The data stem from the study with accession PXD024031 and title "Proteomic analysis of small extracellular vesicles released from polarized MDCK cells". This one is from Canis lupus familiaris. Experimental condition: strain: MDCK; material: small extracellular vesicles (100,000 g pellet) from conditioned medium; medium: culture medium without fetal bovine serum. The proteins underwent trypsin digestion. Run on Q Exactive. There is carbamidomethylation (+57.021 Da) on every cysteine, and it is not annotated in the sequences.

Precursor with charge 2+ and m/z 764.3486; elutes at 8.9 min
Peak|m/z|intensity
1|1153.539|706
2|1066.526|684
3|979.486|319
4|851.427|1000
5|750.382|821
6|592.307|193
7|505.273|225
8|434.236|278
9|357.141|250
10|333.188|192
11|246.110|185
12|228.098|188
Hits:
1. TGSESSQTGTSATTGR	very strong
Modifications: none; Monoisotopic mass: 1526.6809 Da; Precursor mass error: +1.2 ppm; Bonds covered: 10 of 15; Measured neutral mass: 1526.683 Da; Residues the ladder does not order: T1-S3, G9-T10, T14-R16
Assigned peaks: 851.427 y9, 750.382 y8, 1153.539 y12, 1066.526 y11, 979.486 y10, 434.236 y4, 357.141 b4-H2O, 505.273 y5, 592.307 y6, 333.188 y3, 228.098 b3-H2O, 246.110 b3